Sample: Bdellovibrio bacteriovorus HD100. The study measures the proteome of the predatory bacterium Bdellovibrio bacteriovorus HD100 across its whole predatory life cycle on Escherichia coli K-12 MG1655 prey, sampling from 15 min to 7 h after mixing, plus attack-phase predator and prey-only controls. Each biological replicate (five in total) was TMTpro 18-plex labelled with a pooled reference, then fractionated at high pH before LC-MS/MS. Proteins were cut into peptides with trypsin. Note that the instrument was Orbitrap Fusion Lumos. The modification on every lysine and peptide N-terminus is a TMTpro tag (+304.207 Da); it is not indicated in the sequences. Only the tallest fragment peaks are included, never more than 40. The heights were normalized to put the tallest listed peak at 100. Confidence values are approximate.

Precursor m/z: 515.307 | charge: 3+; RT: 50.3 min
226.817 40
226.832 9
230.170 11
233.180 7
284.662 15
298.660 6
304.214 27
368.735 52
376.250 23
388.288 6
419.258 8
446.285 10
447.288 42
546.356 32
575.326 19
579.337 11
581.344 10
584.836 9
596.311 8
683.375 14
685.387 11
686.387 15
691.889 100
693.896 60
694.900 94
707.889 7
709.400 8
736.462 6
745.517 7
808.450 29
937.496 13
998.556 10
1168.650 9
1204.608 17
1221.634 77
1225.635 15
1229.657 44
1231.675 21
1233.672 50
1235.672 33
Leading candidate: AAVFDEKR
Posterior probability: 0.99
Could also be: none
Molecular formula: C57[13C]14H116N14[15N]4O19; Theoretical neutral mass: 1542.9015 Da; Explained intensity: 25%; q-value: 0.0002; Protein: peptidylprolyl isomerase (ppiD, Q6MRQ5); Protein positions: 237-244; Organism: Bdellovibrio bacteriovorus; Observed mass: 1542.899 Da; Order not fixed by the main ion series: F4-D5, K7-R8
Matched peaks: y2++ = 304.214; y3++ = 368.735; b1+ = 376.250; b2+ = 447.288; b3+ = 546.356; y7++ = 584.836; y3+ = 736.462; b5+ = 808.450; b6+ = 937.496; y5+ = 998.556